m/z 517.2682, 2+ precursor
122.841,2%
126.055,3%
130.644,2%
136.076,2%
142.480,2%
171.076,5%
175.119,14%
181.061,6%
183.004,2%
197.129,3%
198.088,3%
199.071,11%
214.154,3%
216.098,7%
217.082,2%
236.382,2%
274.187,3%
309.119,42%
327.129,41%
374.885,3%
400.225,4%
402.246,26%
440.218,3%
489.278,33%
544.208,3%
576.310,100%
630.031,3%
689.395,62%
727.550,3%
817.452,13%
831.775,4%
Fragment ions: {"y1+": 175.119, "y2+": 274.187, "y4+": 402.246, "y5+": 489.278, "y6+": 576.310, "y7+": 689.395, "y8+": 817.452, "b2+": 217.082, "y8-H2O++": 400.225, "b2-H2O+": 199.071, "b3-H2O+": 327.129, "b4-H2O+": 440.218, "internal-SQ-H2O": 198.088, "internal-SQ": 216.098}
Putative peptide: ESQLSSGAVR
Chance of being right: 0.99
Modifications: none | Precursor error: +1.8 ppm | Share of listed intensity explained: 78% | Bond coverage: 7 of 9 | Source protein: Ubiquinone biosynthesis accessory factor UbiJ (ubiJ, A0A2K8U2F6) | Position in protein: 104-113 | Precursor neutral mass: 1032.522 Da | Residues whose order the peaks leave open: E1-S2, G7-A8

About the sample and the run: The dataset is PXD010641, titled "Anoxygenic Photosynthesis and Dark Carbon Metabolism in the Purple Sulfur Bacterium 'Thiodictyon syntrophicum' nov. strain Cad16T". Sample source (organism): Candidatus Thiodictyon syntrophicum str. Cad16. Conditions of this sample: strain: Cad16T; genome: GCA_002813775.1; material: cells from in situ dialysis bag culture; medium: autotrophic Pfennig's medium II; setting: Lake Cadagno chemocline, in situ. Enzyme used for proteolysis: trypsin. Spectra were acquired by HCD fragmentation; the instrument was Q Exactive.